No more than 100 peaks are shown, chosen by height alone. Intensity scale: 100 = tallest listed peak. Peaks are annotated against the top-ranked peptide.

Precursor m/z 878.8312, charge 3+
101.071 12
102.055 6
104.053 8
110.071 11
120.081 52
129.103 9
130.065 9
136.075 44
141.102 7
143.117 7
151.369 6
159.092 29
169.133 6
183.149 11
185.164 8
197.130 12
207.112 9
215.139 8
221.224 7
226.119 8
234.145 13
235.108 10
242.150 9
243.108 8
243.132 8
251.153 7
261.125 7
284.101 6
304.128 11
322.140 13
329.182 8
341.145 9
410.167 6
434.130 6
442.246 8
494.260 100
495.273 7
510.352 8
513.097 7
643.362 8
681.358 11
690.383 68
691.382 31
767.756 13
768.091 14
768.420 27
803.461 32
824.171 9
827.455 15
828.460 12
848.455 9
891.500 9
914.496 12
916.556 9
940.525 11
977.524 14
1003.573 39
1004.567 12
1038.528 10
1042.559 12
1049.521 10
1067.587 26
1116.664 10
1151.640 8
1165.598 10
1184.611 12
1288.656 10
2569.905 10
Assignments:
234.145	y2 +SK
494.260	y4 +PY
690.383	y6 +PV
803.461	y7 +L
916.556	y8 +L
1003.573	y9 +S
1116.664	y10 +L
235.108	b2 +AY
322.140	b3 +S
977.524	b10
129.103	y1-H2O
914.496	y16-H2O++
304.128	b3-H2O
207.112	a2
169.133	int. PV-CO
197.130	int. PV
215.139	int. TL
242.150	int. QL
243.108	int. NQ
261.125	int. PY
329.182	int. QLS
101.071	imm(Q)
136.075	imm(Y)
159.092	imm(W)
691.382	y6 M+1
Top candidate: AYSIGLALSTLWNQLSLLPVPYSK (confidence 0.90)
Formula: C125H196N28O34
Bond coverage: 10 of 23
Observed mass: 2633.472 Da
Order taken from the database: A1-Y2, I4-T10, L11-Q14, P19-V20, P21-Y22, S23-K24

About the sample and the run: Sample organism: Homo sapiens. Experimental condition: strain: HCT116; material: cells; medium: SILAC RPMI 1640 with dialysed fetal bovine serum; method: triple SILAC, Q Exactive DDA Top12 proteome. The proteins underwent trypsin digestion. Ions fragmented via HCD.